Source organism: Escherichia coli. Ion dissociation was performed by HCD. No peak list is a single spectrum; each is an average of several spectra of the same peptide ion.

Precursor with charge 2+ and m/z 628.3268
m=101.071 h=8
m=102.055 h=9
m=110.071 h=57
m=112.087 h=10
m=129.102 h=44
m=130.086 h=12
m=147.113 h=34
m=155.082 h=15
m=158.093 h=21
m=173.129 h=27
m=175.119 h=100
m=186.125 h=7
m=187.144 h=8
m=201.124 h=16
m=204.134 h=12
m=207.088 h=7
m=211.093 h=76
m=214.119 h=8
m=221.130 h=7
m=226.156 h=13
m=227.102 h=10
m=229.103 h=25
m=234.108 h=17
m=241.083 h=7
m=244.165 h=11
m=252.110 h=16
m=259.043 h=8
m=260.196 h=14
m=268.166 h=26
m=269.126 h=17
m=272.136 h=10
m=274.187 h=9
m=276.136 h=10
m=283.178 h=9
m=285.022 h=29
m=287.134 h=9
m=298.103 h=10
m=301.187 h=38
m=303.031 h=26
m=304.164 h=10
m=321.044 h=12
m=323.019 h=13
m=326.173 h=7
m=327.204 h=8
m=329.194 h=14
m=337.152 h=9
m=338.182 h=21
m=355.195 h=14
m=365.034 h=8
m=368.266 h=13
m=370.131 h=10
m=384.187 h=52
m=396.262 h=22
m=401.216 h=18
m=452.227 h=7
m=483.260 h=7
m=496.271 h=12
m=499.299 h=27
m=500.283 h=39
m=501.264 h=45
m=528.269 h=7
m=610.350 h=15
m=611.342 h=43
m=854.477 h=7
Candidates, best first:
#1 TVHNVEM(ox)KPGK (high)
Modified residues: oxidation on M7; Molecular formula: C53H90N16O17S; Calculated monoisotopic mass: 1254.6391 Da; Matched intensity: 26%; Protein match: Large ribosomal subunit protein uL2 (rplB, P60422); Residues the ladder does not order: T1-V2, V5-K8
Identified fragments: 102.055 [imm. E], 110.071 [imm. H], 129.102 [y1-H2O], 130.086 [y1-NH3], 147.113 [y1], 173.129 [a2], 186.125 [y2-H2O], 201.124 [b2], 204.134 [y2], 283.178 [y3-H2O], 301.187 [y3], 338.182 [b3], 452.227 [b4], 496.271 [y9-CH4SO^2], 528.269 [y9^2], 854.477 [y8-CH4SO]